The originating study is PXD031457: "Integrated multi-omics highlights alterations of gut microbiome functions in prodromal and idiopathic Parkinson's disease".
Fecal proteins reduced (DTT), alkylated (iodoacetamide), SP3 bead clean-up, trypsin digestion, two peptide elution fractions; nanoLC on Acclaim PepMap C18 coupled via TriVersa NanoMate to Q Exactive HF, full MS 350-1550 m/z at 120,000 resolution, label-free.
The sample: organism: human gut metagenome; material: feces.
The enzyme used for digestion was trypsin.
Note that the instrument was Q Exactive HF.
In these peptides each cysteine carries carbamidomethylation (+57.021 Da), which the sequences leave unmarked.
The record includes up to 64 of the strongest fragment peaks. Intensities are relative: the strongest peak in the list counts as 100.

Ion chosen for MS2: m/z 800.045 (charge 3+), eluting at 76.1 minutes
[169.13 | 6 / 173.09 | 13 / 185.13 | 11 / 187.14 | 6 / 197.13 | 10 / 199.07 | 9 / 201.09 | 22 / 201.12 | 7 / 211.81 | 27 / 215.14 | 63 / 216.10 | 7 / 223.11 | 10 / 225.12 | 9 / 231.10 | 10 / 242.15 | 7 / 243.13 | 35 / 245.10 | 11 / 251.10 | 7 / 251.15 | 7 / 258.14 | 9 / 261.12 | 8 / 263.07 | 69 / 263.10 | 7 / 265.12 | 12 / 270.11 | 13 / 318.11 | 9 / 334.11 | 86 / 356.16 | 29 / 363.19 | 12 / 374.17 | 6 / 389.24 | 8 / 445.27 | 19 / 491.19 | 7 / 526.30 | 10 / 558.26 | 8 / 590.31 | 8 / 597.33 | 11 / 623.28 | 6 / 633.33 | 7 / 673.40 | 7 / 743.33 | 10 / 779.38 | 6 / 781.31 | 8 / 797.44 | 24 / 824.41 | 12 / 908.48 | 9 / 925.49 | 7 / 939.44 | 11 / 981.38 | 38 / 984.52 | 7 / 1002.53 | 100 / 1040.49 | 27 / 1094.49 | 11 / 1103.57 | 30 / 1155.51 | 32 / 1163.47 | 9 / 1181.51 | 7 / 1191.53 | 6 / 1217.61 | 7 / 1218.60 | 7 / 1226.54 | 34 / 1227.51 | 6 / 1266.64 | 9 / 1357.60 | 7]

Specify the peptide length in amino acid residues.
The peptide has 21 residues.

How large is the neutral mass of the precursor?
It comes to 2397.113 Da, via (m/z − 1.00728) × 3.

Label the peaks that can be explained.
389.24 y3+ +LEK, 526.30 y4+ +H, 597.33 y5+ +A, 797.44 y7+ +SI, 925.49 y8+ +Q, 1217.61 y10+ +YE, 201.09 b2+ +AE, 623.28 b6+, 981.38 b9+ +DEN, 491.19 b9++, 1094.49 b10+ +I, 1181.51 b11+ +S, 258.14 y2-H2O+, 908.48 y8-NH3+, 1155.51 y20-NH3++, 1163.47 b11-H2O+, 173.09 a2+, 1218.60 y10+ iso1

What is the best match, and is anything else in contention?
AEIGDHDENISYEQSIAHLEK, probability 0.99

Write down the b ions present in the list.
b2, b6, b9, b10 and b11.

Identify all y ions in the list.
y3, y4, y5, y7, y8 and y10.

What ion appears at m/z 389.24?
The ion y3+ accounts for m/z 389.24: the last 3 residues (LEK), charge 1+.